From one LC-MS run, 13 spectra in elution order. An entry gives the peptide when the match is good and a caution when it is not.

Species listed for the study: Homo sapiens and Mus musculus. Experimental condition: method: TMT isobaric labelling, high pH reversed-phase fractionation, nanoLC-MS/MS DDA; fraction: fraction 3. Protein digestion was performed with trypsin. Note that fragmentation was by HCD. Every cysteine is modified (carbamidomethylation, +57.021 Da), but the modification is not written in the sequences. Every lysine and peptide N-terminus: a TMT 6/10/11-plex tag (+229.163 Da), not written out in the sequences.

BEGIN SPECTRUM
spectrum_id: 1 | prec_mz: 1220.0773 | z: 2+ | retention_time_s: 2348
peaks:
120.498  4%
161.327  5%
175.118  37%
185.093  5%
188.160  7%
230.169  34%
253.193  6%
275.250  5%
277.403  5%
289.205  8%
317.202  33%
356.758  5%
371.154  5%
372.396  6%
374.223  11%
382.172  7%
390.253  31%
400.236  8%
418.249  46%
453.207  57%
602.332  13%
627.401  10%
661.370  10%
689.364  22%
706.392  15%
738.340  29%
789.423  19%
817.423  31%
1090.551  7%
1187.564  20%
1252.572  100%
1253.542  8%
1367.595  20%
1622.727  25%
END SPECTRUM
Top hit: STPSSQPSAN(+0.98)GVQTEGLDYDR, 99%
Modifications: deamidation on N10
Bonds covered: 10 of 20
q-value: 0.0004
Organism: Mus musculus
Explained peaks:
ion	m/z
y1	175.118
internal-PS	185.093
tag ion	230.169
a1	289.205
b1	317.202
internal-PSAN(+0.98)	371.154
a2	390.253
b2-H2O	400.236
b2	418.249
y3	453.207
b4	602.332
a5	661.370
b5	689.364
y6	738.340
a6	789.423
b6	817.423
b10	1187.564
y11	1252.572
y12	1367.595
y15	1622.727

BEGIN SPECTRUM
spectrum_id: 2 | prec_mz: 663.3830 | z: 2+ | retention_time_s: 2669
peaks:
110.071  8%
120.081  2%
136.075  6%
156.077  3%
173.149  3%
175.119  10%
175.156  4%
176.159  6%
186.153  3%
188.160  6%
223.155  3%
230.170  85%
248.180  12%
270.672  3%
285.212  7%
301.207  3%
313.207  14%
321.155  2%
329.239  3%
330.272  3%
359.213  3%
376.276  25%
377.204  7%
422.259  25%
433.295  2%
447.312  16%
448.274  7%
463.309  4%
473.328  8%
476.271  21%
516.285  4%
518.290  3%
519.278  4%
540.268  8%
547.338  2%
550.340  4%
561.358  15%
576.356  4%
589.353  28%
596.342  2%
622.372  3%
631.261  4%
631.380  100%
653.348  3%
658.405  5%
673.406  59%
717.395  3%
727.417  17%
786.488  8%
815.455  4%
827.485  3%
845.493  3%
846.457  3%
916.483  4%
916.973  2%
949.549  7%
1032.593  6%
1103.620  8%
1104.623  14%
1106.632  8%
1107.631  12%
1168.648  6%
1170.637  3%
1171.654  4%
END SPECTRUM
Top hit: M(+15.99)YLPEAK, 99%
Modifications: oxidation on M1
Bonds covered: 6 of 6
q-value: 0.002
Explained peaks:
ion	m/z
immonium Y	136.075
tag ion	230.170
y1	376.276
b1	377.204
y2	447.312
b2-CH4SO	476.271
b2	540.268
y3	576.356
b3-CH4SO	589.353
precursor-CH4SO(2+)	631.380
b3	653.348
y4	673.406
y5	786.488
y6	949.549

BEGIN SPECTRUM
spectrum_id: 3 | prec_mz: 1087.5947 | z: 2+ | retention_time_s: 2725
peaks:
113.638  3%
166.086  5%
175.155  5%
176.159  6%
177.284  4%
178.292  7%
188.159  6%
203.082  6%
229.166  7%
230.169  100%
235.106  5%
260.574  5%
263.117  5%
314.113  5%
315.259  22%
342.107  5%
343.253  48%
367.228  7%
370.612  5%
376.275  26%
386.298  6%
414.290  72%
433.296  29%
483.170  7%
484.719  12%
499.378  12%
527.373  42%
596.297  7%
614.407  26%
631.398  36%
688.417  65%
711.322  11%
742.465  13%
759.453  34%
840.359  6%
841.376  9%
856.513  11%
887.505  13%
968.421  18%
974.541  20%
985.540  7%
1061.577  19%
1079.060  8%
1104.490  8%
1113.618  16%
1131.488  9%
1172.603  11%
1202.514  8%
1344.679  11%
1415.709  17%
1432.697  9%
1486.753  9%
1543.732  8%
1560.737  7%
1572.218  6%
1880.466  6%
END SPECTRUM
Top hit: LALSQNQ(+0.98)QSSGAAGPTGK, 80%; else LALSQN(+0.98)QQSSGAAGPTGK, 15%; else LALSQNQQ(+0.98)SSGAAGPTGK, 5%
Explained peaks for the leading candidate:
ion	m/z
tag ion	230.169
a1	315.259
b1	343.253
y1	376.275
a2	386.298
b2	414.290
y2	433.296
a3	499.378
b3	527.373
b4	614.407
y4	631.398
y5	688.417
b5	742.465
y6	759.453
b6	856.513
y8	887.505
y9	974.541
b7	985.540
y10	1061.577
precursor-NH3(2+)	1079.060
b8	1113.618
y11-NH3	1172.603
b11	1344.679
b12	1415.709
y13	1432.697
b13	1486.753
y14-NH3	1543.732

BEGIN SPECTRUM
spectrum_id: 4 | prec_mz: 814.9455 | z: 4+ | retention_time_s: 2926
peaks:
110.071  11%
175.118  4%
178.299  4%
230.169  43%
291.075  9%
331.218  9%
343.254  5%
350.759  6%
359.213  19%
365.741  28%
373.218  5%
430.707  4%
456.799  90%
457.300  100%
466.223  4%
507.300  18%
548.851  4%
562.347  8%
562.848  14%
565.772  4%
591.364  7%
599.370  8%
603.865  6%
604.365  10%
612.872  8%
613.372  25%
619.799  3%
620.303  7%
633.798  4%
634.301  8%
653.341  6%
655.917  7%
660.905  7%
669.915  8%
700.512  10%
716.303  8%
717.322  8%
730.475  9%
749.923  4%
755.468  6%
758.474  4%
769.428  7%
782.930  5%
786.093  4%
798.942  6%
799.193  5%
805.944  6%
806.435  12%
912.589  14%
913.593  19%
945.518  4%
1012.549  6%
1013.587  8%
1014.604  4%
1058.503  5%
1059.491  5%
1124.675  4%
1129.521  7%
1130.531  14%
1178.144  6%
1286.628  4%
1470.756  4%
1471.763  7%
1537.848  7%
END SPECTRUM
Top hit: EPM(+15.99)NLASQMNKPGIQEPADKPTR as its M+1 isotope, 75%; else EPMNLASQM(+15.99)NKPGIQEPADKPTR as its M+1 isotope, 5%
Explained peaks for the leading candidate:
ion	m/z
y1	175.118
tag ion	230.169
a1	331.218
b1	359.213
y4(2+)	365.741
y3	373.218
y7(2+)	507.300
b4-CH4SO	653.341
y4	730.475
y12(2+)	769.428
y7	1013.587
y17(2+)	1178.144
y12	1537.848

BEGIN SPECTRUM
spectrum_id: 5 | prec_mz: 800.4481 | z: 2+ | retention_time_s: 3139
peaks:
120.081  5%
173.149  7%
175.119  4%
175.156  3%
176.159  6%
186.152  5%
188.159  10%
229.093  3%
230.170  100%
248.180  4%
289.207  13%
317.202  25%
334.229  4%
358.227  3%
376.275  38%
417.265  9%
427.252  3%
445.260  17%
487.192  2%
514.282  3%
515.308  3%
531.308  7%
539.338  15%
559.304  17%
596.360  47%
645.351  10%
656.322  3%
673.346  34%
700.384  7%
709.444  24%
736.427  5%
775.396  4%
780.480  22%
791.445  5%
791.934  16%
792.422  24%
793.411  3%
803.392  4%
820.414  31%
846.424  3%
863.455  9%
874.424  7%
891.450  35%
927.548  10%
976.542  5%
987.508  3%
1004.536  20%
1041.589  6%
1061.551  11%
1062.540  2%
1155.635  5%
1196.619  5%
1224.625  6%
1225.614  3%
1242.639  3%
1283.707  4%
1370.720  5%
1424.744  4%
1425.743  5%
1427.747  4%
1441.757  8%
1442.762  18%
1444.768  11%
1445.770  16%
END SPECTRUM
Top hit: SQNNFALGYK, 99%
Modifications: only the fixed ones
Bonds covered: 9 of 9
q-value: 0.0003
Explained peaks:
ion	m/z
immonium F	120.081
internal-NN	229.093
tag ion	230.170
a1	289.207
b1	317.202
y1	376.275
a2	417.265
b2-H2O	427.252
b2	445.260
a3	531.308
y2	539.338
b3	559.304
y3	596.360
a4	645.351
b4-NH3	656.322
b4	673.346
y4	709.444
y5	780.480
precursor-H2O(2+)	791.445
precursor-NH3(2+)	791.934
a5	792.422
b5-NH3	803.392
b5	820.414
a6	863.455
b6-NH3	874.424
b6	891.450
y6	927.548
a7	976.542
b7-NH3	987.508
b7	1004.536
y7	1041.589
b8	1061.551
y8	1155.635
a9	1196.619
b9	1224.625

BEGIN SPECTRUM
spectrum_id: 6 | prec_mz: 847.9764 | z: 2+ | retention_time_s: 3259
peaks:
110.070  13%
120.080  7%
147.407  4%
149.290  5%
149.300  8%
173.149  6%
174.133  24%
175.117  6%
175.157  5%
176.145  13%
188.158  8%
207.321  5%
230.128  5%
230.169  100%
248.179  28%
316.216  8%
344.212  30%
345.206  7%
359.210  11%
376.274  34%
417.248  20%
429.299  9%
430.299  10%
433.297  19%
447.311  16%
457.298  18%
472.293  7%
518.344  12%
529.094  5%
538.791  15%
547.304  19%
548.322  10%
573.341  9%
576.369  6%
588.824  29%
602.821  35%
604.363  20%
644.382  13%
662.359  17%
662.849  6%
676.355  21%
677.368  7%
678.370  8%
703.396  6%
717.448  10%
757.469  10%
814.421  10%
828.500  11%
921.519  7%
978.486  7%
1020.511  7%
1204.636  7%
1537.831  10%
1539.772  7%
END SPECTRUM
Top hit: NIFIYHEDGK as its M+1 isotope, 90%
Modifications: only the fixed ones
Bonds covered: 9 of 9
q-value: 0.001
Explained peaks:
ion	m/z
immonium H	110.070
immonium F	120.080
tag ion	230.169
a1	316.216
b1	344.212
y1	376.274
a2	429.299
y2	433.297
b2	457.298
y3	548.322
a3	576.369
b3	604.363
y4	677.368
y4+i	678.370
b4	717.448
y5	814.421

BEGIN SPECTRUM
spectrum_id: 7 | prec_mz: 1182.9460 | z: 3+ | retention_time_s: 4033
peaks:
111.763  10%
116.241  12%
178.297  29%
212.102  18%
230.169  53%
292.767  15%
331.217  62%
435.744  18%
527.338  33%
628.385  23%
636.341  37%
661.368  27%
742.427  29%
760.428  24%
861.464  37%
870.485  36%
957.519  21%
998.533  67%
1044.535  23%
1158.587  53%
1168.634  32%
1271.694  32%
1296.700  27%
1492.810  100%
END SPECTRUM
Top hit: TPVTNQSSNLTATQM(+15.99)SFPVQGIHTVAQTVSR as its M+1 isotope, 98%
Modifications: oxidation on M15
Bonds covered: 16 of 30
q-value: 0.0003
Organism: Mus musculus
Explained peaks:
ion	m/z
tag ion	230.169
b1	331.217
b3	527.338
b4	628.385
y6	661.368
b5	742.427
y7	760.428
y8	861.464
b6	870.485
b7	957.519
y9	998.533
b8	1044.535
b9	1158.587
y11	1168.634
b10	1271.694
y12	1296.700
y14	1492.810

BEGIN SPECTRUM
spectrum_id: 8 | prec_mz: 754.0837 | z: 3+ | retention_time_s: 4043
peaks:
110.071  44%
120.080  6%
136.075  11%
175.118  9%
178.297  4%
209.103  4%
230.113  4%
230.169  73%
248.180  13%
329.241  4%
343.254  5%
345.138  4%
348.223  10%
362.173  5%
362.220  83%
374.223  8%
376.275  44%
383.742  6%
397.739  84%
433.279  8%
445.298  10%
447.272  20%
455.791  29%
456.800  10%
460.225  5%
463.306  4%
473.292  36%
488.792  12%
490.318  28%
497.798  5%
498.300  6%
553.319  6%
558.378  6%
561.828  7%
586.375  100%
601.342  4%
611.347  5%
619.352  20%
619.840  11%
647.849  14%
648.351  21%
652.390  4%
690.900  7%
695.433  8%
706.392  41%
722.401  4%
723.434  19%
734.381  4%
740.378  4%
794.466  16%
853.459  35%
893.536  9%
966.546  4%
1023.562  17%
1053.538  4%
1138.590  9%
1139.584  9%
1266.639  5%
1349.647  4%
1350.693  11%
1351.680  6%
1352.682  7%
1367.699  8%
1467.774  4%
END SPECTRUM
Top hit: SGVLHAVTQDGLFSENK, 99%
Modifications: only the fixed ones
Bonds covered: 14 of 16
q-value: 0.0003
Explained peaks:
ion	m/z
immonium H	110.071
immonium F	120.080
internal-HA	209.103
internal-TQ	230.113
tag ion	230.169
internal-TQD	345.138
b5(2+)	362.220
b2	374.223
y1	376.275
b6(2+)	397.739
a3	445.298
b7(2+)	447.272
b3	473.292
b8-H2O(2+)	488.792
y2	490.318
b8(2+)	497.798
b8(2+)+i	498.300
a4	558.378
b9(2+)	561.828
b4	586.375
b11(2+)	647.849
b11(2+)+i	648.351
y4	706.392
b5	723.434
b6	794.466
y5	853.459
b7	893.536
y6	966.546
y7	1023.562
y8	1138.590
y8+i	1139.584
y9	1266.639
y10	1367.699

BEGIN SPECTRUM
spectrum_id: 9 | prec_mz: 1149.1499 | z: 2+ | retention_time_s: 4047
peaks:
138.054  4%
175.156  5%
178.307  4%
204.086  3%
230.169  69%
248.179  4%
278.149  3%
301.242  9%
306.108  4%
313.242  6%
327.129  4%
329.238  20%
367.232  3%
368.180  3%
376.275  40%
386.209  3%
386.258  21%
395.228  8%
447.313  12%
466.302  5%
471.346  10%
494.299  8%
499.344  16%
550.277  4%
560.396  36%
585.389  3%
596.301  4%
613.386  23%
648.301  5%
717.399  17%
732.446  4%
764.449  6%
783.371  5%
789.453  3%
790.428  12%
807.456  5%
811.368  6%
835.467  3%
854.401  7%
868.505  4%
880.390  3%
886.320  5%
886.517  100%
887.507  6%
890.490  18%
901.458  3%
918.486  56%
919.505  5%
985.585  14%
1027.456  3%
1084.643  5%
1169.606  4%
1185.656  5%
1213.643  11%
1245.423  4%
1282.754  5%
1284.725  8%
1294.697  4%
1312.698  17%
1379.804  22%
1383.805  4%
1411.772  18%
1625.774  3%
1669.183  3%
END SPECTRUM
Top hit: VGINN(+0.98)RPPTVMPGGDLAK as its M+2 isotope, 80%; else VGINNRPPTVMPGGDLAK as its M+3 isotope, 5%
Organism: Homo sapiens
Explained peaks for the leading candidate:
ion	m/z
tag ion	230.169
a1	301.242
internal-PGGD	327.129
b1	329.238
y1	376.275
b2	386.258
internal-PPTV	395.228
y2	447.313
a3	471.346
b3	499.344
y3	560.396
a4	585.389
b4	613.386
y5	732.446
y6	789.453
y7-H2O	868.505
y7	886.517
y12	1411.772

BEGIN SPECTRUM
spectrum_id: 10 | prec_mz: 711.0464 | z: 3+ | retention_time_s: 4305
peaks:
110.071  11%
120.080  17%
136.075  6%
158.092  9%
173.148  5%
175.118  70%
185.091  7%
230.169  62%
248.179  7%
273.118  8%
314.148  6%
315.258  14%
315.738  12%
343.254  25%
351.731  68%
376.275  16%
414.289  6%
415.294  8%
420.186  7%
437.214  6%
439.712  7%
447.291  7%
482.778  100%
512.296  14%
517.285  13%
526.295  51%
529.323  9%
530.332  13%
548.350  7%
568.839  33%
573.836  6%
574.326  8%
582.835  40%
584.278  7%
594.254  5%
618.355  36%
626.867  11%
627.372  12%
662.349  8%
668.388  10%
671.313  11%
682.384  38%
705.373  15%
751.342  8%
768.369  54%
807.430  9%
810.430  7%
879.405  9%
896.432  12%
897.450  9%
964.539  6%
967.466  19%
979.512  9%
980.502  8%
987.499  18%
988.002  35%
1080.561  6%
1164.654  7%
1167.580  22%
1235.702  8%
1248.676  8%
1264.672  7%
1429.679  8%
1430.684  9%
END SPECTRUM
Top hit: KDFDSLAQPSFFDR, 99%
Modifications: only the fixed ones
Bonds covered: 10 of 13
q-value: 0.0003
Organism: Mus musculus
Explained peaks:
ion	m/z
immonium F	120.080
y1-NH3	158.092
y1	175.118
internal-PS	185.091
tag ion	230.169
y2-NH3	273.118
b2(2+)	351.731
y3-NH3	420.186
y3	437.214
y7-H2O(2+)	439.712
b4(2+)	482.778
b5-H2O(2+)	517.285
b5(2+)	526.295
b6-H2O(2+)	573.836
b6-NH3(2+)	574.326
b6(2+)	582.835
y4	584.278
internal-PSFFD	594.254
b7(2+)	618.355
y5	671.313
b8(2+)	682.384
precursor-NH3(3+)	705.373
y6-NH3	751.342
y6	768.369
y7-NH3	879.405
y7	896.432
b4	964.539
y8	967.466
b6	1164.654
y10	1167.580
b7	1235.702
y12	1429.679
y12+i	1430.684

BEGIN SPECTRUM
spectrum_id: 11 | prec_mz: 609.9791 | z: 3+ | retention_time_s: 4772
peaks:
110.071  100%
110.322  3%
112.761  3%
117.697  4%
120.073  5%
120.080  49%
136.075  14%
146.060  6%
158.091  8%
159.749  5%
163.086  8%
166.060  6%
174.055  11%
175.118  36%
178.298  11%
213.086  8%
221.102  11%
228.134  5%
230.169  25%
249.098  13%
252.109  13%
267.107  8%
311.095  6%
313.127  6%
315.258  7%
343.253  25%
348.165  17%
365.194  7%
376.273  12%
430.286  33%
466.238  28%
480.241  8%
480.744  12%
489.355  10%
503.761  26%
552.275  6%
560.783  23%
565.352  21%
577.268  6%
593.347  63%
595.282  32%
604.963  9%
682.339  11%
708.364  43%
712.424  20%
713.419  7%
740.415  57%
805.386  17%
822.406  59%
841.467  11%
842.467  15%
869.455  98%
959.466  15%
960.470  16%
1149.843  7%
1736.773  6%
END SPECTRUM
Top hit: LSYFEHNLETW(+3.99)R, 90%
Modifications: oxidation to kynurenine on W11
Bonds covered: 11 of 11
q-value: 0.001
Explained peaks:
ion	m/z
immonium H	110.071
immonium F	120.080
immonium Y	136.075
y1-NH3	158.091
y1	175.118
internal-NL	228.134
tag ion	230.169
internal-EH-H2O	249.098
internal-HN	252.109
internal-EH	267.107
a1	315.258
b1	343.253
y2-NH3	348.165
y2	365.194
b2	430.286
y3	466.238
y7(2+)	480.241
b6(2+)	503.761
b7-NH3(2+)	552.275
b7(2+)	560.783
a3	565.352
y4-H2O	577.268
b3	593.347
y4	595.282
y5	708.364
a4	712.424
b4	740.415
y6-NH3	805.386
y6	822.406
a5	841.467
b5	869.455
y7	959.466
y7+i	960.470

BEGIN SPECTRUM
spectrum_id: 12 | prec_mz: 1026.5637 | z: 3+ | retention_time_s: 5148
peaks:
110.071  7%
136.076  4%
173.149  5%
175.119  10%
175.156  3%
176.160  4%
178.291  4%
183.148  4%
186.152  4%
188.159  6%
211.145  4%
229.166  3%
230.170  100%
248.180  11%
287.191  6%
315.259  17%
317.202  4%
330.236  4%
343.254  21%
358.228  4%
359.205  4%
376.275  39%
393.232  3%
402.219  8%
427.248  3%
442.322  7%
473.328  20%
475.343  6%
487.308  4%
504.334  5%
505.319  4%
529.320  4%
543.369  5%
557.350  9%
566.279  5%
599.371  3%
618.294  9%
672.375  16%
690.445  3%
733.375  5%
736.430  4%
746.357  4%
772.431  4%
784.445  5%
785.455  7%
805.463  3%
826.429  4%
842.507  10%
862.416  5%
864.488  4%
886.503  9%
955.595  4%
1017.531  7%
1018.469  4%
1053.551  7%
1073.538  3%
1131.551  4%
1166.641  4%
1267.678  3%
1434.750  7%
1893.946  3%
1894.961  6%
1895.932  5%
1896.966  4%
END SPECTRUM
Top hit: GAQLHQSQYYDTTLPLLLDSVQK as its M+1 isotope, 90%
Modifications: only the fixed ones
Bonds covered: 8 of 22
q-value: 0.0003
Organism: Mus musculus
Explained peaks:
ion	m/z
immonium H	110.071
immonium Y	136.076
tag ion	230.170
b1	287.191
a2	330.236
b2	358.228
y1	376.275
y2-NH3	487.308
y2	504.334
b4	599.371
b5	736.430
y5	805.463
b6	864.488

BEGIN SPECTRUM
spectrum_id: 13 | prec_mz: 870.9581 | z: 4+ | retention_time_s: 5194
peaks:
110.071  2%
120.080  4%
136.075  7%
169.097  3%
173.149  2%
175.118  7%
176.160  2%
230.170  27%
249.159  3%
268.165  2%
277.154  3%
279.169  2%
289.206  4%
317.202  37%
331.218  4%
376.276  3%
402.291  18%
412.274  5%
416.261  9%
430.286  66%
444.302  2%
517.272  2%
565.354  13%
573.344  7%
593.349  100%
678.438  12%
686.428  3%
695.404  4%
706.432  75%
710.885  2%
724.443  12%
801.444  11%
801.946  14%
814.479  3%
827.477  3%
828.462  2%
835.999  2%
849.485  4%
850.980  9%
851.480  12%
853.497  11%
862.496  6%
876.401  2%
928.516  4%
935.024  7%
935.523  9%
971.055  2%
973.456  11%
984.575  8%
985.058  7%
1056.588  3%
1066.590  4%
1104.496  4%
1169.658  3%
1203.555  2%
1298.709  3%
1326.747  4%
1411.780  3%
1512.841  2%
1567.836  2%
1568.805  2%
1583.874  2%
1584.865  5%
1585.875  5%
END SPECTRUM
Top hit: LLLHSDRDPIPDVPAVYFVMPTEENIDR, 90%
Modifications: only the fixed ones
Bonds covered: 10 of 27
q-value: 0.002
Explained peaks:
ion	m/z
immonium H	110.071
immonium F	120.080
immonium Y	136.075
y1	175.118
tag ion	230.170
y4	517.272
b10(2+)	695.404
b12(2+)	801.444
b12(2+)+i	801.946
b13(2+)	850.980
b13(2+)+i	851.480
y7	876.401
b15(2+)	935.024
b15(2+)+i	935.523
y8	973.456
y9	1104.496
y10	1203.555
b12-H2O	1583.874
b12-NH3	1584.865
b12-NH3+i	1585.875